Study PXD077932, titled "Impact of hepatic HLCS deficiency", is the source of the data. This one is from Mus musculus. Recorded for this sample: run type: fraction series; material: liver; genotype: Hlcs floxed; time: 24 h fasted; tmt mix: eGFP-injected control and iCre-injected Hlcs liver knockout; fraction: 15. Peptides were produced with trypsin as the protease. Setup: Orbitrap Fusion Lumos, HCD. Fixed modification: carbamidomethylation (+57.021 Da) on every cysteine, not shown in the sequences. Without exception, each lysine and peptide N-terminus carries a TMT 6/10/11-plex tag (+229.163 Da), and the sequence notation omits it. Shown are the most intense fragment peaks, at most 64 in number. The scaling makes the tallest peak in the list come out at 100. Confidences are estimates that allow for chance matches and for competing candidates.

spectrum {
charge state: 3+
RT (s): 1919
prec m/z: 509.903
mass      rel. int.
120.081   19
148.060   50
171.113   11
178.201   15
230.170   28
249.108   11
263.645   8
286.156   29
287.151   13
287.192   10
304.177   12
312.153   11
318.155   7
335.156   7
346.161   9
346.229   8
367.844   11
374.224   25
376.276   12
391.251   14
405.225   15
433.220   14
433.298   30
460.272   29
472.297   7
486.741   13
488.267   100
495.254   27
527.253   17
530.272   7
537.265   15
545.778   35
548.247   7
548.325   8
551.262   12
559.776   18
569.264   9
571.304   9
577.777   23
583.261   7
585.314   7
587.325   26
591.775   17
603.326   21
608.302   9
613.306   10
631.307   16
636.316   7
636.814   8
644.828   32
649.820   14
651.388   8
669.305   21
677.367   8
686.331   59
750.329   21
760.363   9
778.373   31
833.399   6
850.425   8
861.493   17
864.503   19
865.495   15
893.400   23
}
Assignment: GSNM[+15.9949]DFREPTE
Posterior probability: 99%
Elemental formula: C60[13C]4H99N16[15N]O24S | Monoisotopic mass: 1526.6874 Da | Intensity explained: 47% | Bond coverage: 10 of 10 | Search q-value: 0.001
Fragment matches:
148.060 → y(1)
249.108 → y(2)
346.161 → y(3)
631.307 → y(5)
778.373 → y(6)
893.400 → y(7)
287.192 → b(1)
374.224 → b(2)
488.267 → b(3)
750.329 → b(5)
527.253 → b(7)^2
591.775 → b(8)^2
760.363 → y(6)-H2O
571.304 → b(4)-CH4SO
686.331 → b(5)-CH4SO
833.399 → b(6)-CH4SO
583.261 → b(8)-NH3^2
346.229 → a(2)
460.272 → a(3)
433.220 → internal FRE
530.272 → internal FREP
548.247 → internal DFRE
120.081 → immonium F
230.170 → tag ion